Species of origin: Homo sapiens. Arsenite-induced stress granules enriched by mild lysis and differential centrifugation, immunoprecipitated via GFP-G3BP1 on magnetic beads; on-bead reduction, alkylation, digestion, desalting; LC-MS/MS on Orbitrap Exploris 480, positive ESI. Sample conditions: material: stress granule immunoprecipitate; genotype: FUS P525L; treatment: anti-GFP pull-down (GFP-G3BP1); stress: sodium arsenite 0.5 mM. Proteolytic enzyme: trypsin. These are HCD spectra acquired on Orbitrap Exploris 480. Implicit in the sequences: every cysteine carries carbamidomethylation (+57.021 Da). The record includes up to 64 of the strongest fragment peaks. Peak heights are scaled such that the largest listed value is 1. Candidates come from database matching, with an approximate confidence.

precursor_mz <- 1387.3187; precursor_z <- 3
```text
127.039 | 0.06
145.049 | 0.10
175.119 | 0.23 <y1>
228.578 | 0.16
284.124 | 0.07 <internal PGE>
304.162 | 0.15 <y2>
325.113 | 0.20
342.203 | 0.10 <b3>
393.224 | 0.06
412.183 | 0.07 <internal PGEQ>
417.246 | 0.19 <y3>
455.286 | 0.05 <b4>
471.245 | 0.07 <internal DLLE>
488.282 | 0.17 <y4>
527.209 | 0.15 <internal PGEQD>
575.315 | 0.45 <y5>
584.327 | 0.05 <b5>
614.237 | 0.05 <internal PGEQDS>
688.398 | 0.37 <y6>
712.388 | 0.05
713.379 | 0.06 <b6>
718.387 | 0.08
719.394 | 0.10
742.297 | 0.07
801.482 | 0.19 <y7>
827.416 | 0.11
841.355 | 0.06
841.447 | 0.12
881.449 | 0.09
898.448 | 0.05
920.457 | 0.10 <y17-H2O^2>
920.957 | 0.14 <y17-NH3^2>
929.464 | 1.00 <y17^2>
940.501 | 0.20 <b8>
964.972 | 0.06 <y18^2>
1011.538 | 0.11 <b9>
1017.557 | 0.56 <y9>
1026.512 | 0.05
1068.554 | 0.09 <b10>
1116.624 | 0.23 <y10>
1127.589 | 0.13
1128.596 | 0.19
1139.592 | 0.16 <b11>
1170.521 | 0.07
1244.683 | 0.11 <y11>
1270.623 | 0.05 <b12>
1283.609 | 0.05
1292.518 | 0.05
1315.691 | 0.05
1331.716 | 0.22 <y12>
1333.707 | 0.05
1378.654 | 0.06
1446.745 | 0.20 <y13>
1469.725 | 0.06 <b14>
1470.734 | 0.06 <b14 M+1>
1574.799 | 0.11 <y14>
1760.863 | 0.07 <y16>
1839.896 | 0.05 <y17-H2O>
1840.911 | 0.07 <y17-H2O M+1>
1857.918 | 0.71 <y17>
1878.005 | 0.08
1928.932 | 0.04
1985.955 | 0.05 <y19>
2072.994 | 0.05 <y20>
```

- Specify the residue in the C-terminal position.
  R (arginine).

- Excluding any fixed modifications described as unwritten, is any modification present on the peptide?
  No modifications to list.

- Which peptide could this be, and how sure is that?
  LDLLEEQVAGAMQACGQLCSGAPGEQDSQVSEILSALER
P(correct): 99%
Other candidates: nothing close

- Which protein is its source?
  EMILIN-1 (EMILIN1, Q9Y6C2), residues 464 to 502.

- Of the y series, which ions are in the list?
  y1, y2, y3, y4, y5, y6, y7, y9, y10, y11, y12, y13, y14, y16, y17, y18, y19 and y20.